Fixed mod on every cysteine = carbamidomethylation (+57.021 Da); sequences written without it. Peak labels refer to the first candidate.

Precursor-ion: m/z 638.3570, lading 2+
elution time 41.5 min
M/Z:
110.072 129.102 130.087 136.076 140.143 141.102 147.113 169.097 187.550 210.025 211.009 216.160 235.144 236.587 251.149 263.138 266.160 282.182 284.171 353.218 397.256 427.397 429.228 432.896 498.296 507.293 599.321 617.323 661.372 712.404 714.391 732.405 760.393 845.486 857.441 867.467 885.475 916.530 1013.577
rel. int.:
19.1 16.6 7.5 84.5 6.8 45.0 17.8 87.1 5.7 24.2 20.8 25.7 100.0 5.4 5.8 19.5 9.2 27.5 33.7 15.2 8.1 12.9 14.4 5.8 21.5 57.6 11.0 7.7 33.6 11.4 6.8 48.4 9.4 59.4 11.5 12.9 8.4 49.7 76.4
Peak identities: 147.11 y1+ | 284.17 y2+ | 397.26 y3+ | 661.37 y5+ | 732.41 y6+ | 845.49 y7+ | 916.53 y8+ | 1013.58 y9+ | 507.29 y9++ | 263.14 b2+ | 129.10 y1-H2O+ | 130.09 y1-NH3+ | 266.16 y2-H2O+ | 714.39 y6-H2O+ | 235.14 a2+ | 141.10 PA-CO internal | 169.10 PA internal | 251.15 IH internal | 282.18 PAL internal | 353.22 PALA internal | 110.07 imm. H | 136.08 imm. Y
Top hit: YVPALAYTIHK (prob. 99%)
Modified residues: none
Precursor error: -2.2 ppm
Cleavages seen: 8 of 10
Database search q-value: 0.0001

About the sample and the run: The digesting enzyme was trypsin. Instrument and fragmentation method: Q Exactive, HCD.